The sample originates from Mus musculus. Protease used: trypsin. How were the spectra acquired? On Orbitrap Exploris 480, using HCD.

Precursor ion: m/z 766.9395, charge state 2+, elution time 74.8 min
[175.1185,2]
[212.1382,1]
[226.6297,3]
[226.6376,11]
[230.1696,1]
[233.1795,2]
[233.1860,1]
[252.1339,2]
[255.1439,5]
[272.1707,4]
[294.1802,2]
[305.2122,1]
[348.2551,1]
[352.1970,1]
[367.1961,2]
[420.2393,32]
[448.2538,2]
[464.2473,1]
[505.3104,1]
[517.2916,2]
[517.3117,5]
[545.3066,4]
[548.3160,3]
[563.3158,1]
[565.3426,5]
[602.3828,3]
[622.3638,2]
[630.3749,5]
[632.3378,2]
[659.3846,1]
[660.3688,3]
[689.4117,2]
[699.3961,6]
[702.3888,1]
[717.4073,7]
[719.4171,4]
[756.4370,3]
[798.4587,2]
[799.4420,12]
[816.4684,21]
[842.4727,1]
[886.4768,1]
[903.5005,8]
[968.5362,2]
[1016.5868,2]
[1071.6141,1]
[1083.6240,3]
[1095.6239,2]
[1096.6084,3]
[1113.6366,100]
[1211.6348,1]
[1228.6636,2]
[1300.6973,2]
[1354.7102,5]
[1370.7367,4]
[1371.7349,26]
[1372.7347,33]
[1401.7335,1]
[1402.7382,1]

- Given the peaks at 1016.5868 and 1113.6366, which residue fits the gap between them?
  The spacing comes out at 97.0498. That corresponds to proline (P), residue mass 97.0528.

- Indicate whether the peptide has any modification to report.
  Yes, the peptide is modified: a TMTpro tag on the N-terminus.

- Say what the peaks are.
  1113.6366,y11
420.2393,b1
816.4684,y8
799.4420,y8-17
903.5005,y9
717.4073,b4
699.3961,b4-18
630.3749,b3
255.1439,y2-17
565.3426,y5
272.1707,y2
719.4171,y7
545.3066,internal PPGPPV
1096.6084,y11-17
602.3828,a3
548.3160,y5-17
252.1339,internal PPG
622.3638,y6
517.2916,b2
448.2538,internal PGPPV
1016.5868,y10
968.5362,b7
175.1185,y1
1095.6239,y11-18
689.4117,a4
294.1802,internal PPV
702.3888,y7-17
305.2122,cleaved tag
886.4768,y9-17

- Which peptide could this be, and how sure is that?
  - (+304.21)-DPISPPGPPVPR - confident, 99%

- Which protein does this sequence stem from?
  Titin (Ttn, A2ASS6), residues 16787 to 16798.

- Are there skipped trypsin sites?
  There are none.

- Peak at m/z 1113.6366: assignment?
  At m/z 1113.6366 the ion is y11, which denotes the last 11 residues (PISPPGPPVPR), charge 1+.

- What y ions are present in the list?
  y1, y2, y5, y6, y7, y8, y9, y10 and y11.